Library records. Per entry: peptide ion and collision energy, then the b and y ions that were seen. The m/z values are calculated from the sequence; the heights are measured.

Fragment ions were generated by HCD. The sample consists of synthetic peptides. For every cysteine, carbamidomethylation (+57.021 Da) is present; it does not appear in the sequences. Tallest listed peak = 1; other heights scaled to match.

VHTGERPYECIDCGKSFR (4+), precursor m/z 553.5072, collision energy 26
237.1346=0.263 b2
338.1823=0.035 b3
377.6869=0.193 y6 2+
409.2194=0.053 y3
524.2463=0.158 b5
571.7577=0.018 y9 2+
594.3358=0.035 y5
615.2720=0.035 b10 2+
625.2822=0.140 y15 3+
658.9647=1.000 y16 3+
704.6511=0.035 y17 3+
729.3275=0.053 b12 2+
754.3665=0.035 y6
766.3370=0.018 y12 2+

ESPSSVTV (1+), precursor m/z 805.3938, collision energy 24
219.1339=0.032 y2
318.2024=0.021 y3
401.1667=0.064 b4
405.2344=0.032 y4
488.1987=0.096 b5
587.2672=0.755 b6
589.3192=1.000 y6
676.3512=0.021 y7
688.3148=0.309 b7

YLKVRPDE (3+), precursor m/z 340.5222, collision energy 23
148.0604=0.236 y1
277.1547=0.182 b2
330.7132=0.291 b5 2+
372.2060=0.236 y6 2+
428.7480=0.836 y7 2+
436.7531=1.000 b7 2+
516.2413=0.127 y4
615.3097=0.563 y5

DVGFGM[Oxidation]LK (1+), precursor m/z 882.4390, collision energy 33
147.1128=0.370 y1
215.1026=0.204 b2
260.1969=0.667 y2
272.1241=0.778 b3
407.2323=0.444 y3
419.1925=0.259 b4
464.2537=1.000 y4
476.2140=0.611 b5
611.3221=0.315 y5
623.2494=0.444 b6
668.3436=0.871 y6
736.3334=0.333 b7
767.4120=0.500 y7

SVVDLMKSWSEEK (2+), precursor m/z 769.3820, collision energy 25
147.1128=0.170 y1
187.1077=0.400 b2
276.1554=0.280 y2
286.1761=0.100 b3
401.2031=0.220 b4
405.1980=0.050 y3
492.2300=0.130 y4
514.2871=0.230 b5
569.2841=0.110 y9 2+
626.7975=0.270 y10 2+
645.3276=0.110 b6
676.3317=1.000 y11 2+
678.3093=0.100 y5
696.3292=0.020 b12 2+
725.8660=0.050 y12 2+
765.3414=0.500 y6
773.4226=0.060 b7
860.4546=0.070 b8
893.4363=0.390 y7
1024.4768=0.430 y8
1046.5339=0.050 b9
1133.5659=0.050 b10
1137.5609=0.180 y9
1252.5878=0.320 y10
1262.6085=0.140 b11
1351.6562=0.210 y11
1391.6511=0.130 b12

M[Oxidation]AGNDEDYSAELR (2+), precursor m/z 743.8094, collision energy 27
175.1190=0.140 y1
219.0798=0.550 b2
276.1013=0.110 b3
288.2030=0.170 y2
390.1442=0.120 b4
417.2456=0.330 y3
488.2827=0.170 y4
505.1711=0.140 b5
575.3148=0.520 y5
738.3781=0.530 y6
853.4050=0.460 y7
982.4476=0.530 y8
1097.4746=0.500 y9
1211.5175=0.400 y10
1268.5389=1.000 y11
1339.5760=0.150 y12

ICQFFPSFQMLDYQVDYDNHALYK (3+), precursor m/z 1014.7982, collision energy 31
147.1128=0.240 y1
274.1220=1.000 b2
310.1761=0.280 y2
373.2032=0.050 y6 2+
402.1806=0.750 b3
423.2602=0.210 y3
494.2973=0.270 y4
549.2490=0.360 b4
631.3562=0.200 y5
696.3174=0.180 b5
745.3992=0.350 y6
860.4261=0.240 y7
1023.4894=0.360 y8
1138.5164=0.540 y9
1174.0386=0.410 y19 2+
1237.5848=0.400 y10
1247.5729=0.070 y20 2+
1365.6433=0.180 y11
1528.7067=0.270 y12
1643.7336=0.250 y13
1756.8177=0.150 y14
1887.8582=0.100 y15

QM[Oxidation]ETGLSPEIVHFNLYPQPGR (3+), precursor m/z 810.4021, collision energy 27
175.1190=0.111 y1
276.1013=0.111 b2
329.1932=0.222 y3
554.3045=0.611 y5
614.8147=0.333 y10 2+
664.3489=0.111 y11 2+
676.2971=0.111 b6
717.3679=0.333 y6
720.8909=0.056 y12 2+
830.4519=0.056 y7
833.9387=0.833 y14 2+
877.4547=1.000 y15 2+
933.9967=0.222 y16 2+
944.4948=0.333 y8
962.5074=0.556 y17 2+
1013.0312=0.333 y18 2+
1077.5526=0.278 y19 2+
1091.5632=0.389 y9
1201.5769=0.056 b11
1228.6222=0.278 y10
1327.6906=0.111 y11

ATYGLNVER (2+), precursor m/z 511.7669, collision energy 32
173.0921=0.130 b2
175.1190=0.100 y1
304.1616=0.060 y2
393.1768=0.020 b4
403.2299=0.070 y3
425.7245=0.080 y7 2+
517.2729=0.310 y4
630.3569=0.210 y5
687.3784=1.000 y6
850.4418=0.640 y7
951.4894=0.030 y8